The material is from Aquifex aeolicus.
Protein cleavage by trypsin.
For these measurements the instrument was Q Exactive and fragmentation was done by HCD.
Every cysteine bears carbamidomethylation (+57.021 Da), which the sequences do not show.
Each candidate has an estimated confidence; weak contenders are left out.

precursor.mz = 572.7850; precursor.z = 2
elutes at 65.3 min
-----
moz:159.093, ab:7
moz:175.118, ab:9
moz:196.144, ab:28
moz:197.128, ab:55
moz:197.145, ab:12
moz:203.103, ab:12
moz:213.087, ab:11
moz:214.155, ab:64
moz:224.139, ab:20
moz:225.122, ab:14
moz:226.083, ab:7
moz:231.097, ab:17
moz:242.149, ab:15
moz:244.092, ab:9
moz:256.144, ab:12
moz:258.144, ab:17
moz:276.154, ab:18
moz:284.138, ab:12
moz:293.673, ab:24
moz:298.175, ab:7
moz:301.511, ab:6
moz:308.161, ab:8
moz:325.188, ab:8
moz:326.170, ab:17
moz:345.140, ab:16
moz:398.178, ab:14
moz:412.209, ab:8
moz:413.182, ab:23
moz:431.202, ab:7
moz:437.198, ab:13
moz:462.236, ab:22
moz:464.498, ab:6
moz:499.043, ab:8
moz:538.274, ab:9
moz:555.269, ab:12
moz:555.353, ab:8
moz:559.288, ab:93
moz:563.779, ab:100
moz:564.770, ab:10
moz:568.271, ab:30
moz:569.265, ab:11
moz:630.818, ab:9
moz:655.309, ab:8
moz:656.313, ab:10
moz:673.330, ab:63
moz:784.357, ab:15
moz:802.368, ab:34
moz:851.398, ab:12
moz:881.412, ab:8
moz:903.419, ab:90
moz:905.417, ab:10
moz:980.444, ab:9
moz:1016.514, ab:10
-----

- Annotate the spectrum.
  159.093 (W immonium) | 203.103 (internal-TE-CO) | 213.087 (internal-TE-H2O) | 214.155 (a2) | 224.139 (b2-H2O) | 225.122 (b2-NH3) | 226.083 (internal-EN-H2O) | 231.097 (internal-TE) | 242.149 (b2) | 244.092 (internal-EN) | 256.144 (internal-PW-CO) | 258.144 (y2-H2O) | 276.154 (y2) | 284.138 (internal-PW) | 325.188 (b3-H2O) | 326.170 (b3-NH3) | 345.140 (internal-TEN) | 413.182 (internal-PWE) | 462.236 (y3) | 559.288 (y4) | 563.779 (precursor-H2O(2+)) | 568.271 (b5-H2O) | 569.265 (b5-NH3) | 655.309 (y5-H2O) | 656.313 (y5-NH3) | 673.330 (y5) | 784.357 (y6-H2O) | 802.368 (y6) | 851.398 (b7-H2O) | 903.419 (y7) | 980.444 (b8-H2O) | 1016.514 (y8)

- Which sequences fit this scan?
  1. QLTENPWEK	confident, 99%